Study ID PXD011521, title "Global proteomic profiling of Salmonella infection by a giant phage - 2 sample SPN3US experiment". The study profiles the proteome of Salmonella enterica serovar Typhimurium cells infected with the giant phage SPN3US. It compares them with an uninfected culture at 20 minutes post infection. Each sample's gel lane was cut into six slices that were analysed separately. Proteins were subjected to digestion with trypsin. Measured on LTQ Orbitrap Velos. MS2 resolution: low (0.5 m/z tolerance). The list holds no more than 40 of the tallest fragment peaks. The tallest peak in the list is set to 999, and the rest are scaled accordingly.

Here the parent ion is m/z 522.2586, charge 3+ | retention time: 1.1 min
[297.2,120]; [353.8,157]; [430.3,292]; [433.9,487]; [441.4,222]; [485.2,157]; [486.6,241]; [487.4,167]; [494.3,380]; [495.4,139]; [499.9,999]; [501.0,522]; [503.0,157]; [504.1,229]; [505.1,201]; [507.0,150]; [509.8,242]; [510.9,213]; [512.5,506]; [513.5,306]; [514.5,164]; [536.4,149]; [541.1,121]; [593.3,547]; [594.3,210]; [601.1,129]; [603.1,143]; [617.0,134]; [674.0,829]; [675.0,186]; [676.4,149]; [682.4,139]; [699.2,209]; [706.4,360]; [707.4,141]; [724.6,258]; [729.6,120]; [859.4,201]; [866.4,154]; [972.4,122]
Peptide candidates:
#1 VNVGDTLC(cam)IVEAM(ox)K	0.90
Molecular formula: C65H113N17O23S2
Calculated mass: 1563.7637 Da
Share of listed intensity explained: 40%
Bond coverage: 7 of 13
Precursor neutral mass: 1563.754 Da
Residues whose order the peaks leave open: V1-N2, V3-D5, T6-L7, A12-K14
Peak labels: 297.2 is y5++, 353.8 is y6++, 430.3 is b8++, 433.9 is y7++, 485.2 is b5, 494.3 is y4, 495.4 is y4 iso1, 536.4 is b10++, 541.1 is y9++, 593.3 is y5, 594.3 is y5 iso1, 601.1 is b11++, 676.4 is y12++, 682.4 is b7-NH3, 706.4 is y6, 707.4 is y6 iso1, 859.4 is b8, 866.4 is y7, 972.4 is b9